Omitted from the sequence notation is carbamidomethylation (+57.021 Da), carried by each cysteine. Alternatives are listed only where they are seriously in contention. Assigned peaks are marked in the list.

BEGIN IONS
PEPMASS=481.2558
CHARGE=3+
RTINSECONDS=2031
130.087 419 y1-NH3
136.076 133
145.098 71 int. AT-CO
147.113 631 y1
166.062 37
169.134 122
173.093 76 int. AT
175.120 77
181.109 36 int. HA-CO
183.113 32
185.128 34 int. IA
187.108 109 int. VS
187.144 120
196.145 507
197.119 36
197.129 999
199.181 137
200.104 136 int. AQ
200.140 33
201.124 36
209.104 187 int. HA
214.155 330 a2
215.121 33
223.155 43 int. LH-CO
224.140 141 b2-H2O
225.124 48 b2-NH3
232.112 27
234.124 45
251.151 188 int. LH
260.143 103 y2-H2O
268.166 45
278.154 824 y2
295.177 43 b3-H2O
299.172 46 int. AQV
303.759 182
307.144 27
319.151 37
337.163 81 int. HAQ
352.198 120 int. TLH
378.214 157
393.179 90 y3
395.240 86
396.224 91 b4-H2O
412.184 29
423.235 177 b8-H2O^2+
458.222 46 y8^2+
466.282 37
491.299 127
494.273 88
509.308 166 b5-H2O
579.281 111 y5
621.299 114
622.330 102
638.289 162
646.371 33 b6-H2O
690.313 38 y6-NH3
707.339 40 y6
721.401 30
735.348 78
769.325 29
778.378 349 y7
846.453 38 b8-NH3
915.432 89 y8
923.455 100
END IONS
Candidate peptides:
- QIATLHAQVSDMK, probability 0.99
Mods: none | Calculated mass: 1440.7395 Da | Error: +4.2 ppm | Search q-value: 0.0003 | From protein: Myosin-9 (MYH9, F6X485) | Taxon: Equus caballus | Order taken from the database: Q1-L5, V9-S10

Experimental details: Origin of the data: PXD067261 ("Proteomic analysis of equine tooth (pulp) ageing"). organism=Equus caballus. Sample details: material: dental pulp of cheek tooth; extract: guanidine hydrochloride extract. Enzyme used for proteolysis: trypsin. Instrument = Q Exactive HF.